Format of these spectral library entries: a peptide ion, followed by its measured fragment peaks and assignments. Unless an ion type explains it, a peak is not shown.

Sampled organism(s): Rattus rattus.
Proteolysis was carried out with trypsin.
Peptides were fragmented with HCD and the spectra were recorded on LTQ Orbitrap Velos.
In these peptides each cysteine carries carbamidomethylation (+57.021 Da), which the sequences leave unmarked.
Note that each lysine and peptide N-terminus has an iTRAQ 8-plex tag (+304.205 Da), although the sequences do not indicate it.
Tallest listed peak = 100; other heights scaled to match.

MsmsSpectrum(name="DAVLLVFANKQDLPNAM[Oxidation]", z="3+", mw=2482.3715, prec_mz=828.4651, peaks={158.09: (4, "internal AN-CO"), 166.05: (43, "y1+"), 173.09: (21, "y2-CH4SO+"), 184.11: (8, "internal PN-CO"), 186.09: (5, "internal AN"), 212.10: (56, "internal PN"), 237.09: (37, "y2+"), 283.14: (31, "internal PNA"), 305.21: (9, "whole tag"), 334.11: (4, "y3-NH3+"), 351.13: (7, "y3+"), 384.19: (8, "y4-CH4SO+"), 420.24: (74, "b1+"), 430.18: (3, "y4-H2O+"), 431.16: (15, "y4-NH3+"), 448.19: (45, "y4+"), 463.28: (8, "a2+"), 491.27: (69, "b2+"), 562.35: (24, "a3+"), 590.34: (96, "b3+"), 675.43: (8, "a4+"), 703.43: (100, "b4+"), 788.51: (4, "a5+"), 790.43: (5, "internal NKQD"), 816.51: (55, "b5+"), 915.58: (21, "b6+"), 962.06: (4, "b12++"), 1062.65: (4, "b7+")})
Match confidence: secure

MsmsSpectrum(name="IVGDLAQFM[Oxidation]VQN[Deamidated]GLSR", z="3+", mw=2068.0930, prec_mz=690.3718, peaks={101.07: (19, "imm. Q"), 175.12: (12, "y1+"), 200.10: (17, "internal AQ"), 244.14: (5, "y2-H2O+"), 245.12: (5, "y2-NH3+"), 262.15: (23, "y2+"), 272.12: (14, "internal VGD"), 276.13: (6, "internal QF"), 295.11: (18, "internal FM[Oxidation]"), 305.21: (12, "whole tag"), 375.23: (5, "y3+"), 390.30: (8, "a1+"), 418.29: (86, "b1+"), 423.17: (6, "internal QFM[Oxidation]"), 432.26: (82, "y4+"), 502.76: (7, "y9-CH4SO++"), 517.36: (44, "b2+"), 534.76: (7, "y9++"), 547.28: (48, "y5+"), 574.39: (7, "b3+"), 589.78: (14, "y10-H2O++"), 657.33: (9, "y6-H2O+"), 658.32: (16, "y6-NH3+"), 669.04: (13, "p-CH4SO+++"), 675.34: (90, "y6+"), 756.40: (5, "y7-H2O+"), 774.41: (94, "y7+"), 802.49: (100, "b5+"), 857.45: (36, "y8-CH4SO+"), 873.53: (81, "b6+"), 921.45: (39, "y8+"), 973.60: (6, "a7+"), 1001.59: (83, "b7+"), 1004.51: (43, "y9-CH4SO+"), 1068.51: (34, "y9+"), 1132.57: (10, "y10-CH4SO+"), 1148.66: (12, "b8+"), 1179.55: (5, "y10-NH3+"), 1196.58: (9, "y10+")})
Match confidence: secure